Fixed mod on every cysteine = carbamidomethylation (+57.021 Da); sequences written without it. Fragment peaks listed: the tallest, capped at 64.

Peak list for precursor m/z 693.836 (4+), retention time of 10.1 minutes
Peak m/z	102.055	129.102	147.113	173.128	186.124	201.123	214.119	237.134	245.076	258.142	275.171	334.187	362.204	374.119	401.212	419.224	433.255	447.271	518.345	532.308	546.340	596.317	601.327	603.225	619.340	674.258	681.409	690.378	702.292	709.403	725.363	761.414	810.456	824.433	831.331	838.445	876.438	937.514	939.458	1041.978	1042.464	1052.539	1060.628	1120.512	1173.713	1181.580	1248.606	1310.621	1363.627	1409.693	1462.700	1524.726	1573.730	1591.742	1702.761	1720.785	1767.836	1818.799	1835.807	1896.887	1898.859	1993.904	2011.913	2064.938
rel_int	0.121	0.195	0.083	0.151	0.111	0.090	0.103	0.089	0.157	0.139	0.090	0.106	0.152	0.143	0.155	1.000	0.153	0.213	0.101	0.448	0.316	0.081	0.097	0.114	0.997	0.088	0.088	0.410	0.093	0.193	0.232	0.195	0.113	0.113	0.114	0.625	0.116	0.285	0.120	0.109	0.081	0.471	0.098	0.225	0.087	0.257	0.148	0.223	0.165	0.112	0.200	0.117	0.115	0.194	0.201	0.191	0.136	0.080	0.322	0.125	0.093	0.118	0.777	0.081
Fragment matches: 147.11 y1, 275.17 y2, 362.20 y3, 419.22 y4, 532.31 y5, 619.34 y6, 690.38 y7, 761.41 y8, 876.44 y9, 1120.51 y11, 1248.61 y12, 1363.63 y13, 1462.70 y14, 1591.74 y15, 1720.79 y16, 1835.81 y17, 447.27 b4, 546.34 b5, 709.40 b6, 838.45 b7, 937.51 b8, 1052.54 b9, 1181.58 b10, 1310.62 b11, 1409.69 b12, 1524.73 b13, 1767.84 b15, 1896.89 b16, 2011.91 b17, 1041.98 b18++, 129.10 y1-H2O, 258.14 y2-NH3, 401.21 y4-H2O, 601.33 y6-H2O, 1573.73 y15-H2O, 1702.76 y16-H2O, 1818.80 y17-NH3, 1993.90 b17-H2O, 2064.94 b18-H2O, 518.35 a5, 681.41 a6, 173.13 int. SL-CO, 201.12 int. SL, 237.13 int. VH, 245.08 int. DE, 334.19 int. PVH, 374.12 int. DEE, 433.26 int. PVHV, 596.32 int. PVHVY, 725.36 int. PVHVYE, 102.06 imm. E
Top candidate: LPVHVYEVDEEVDKDEDAASLGSQK, probability 0.99
Modifications: none
Chemical formula: C119H186N30O46
Monoisotopic mass: 2771.3137 Da
Bonds covered: 21 of 24
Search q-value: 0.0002
Observed mass: 2771.315 Da
Order taken from the database: L1-H4

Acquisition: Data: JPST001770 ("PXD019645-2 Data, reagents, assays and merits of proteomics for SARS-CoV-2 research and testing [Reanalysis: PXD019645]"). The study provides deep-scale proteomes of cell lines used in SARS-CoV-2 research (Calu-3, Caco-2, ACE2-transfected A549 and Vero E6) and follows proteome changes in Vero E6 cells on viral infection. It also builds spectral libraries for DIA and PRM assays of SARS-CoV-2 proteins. Enzyme: trypsin. The mass spectrometer was Orbitrap Fusion Lumos.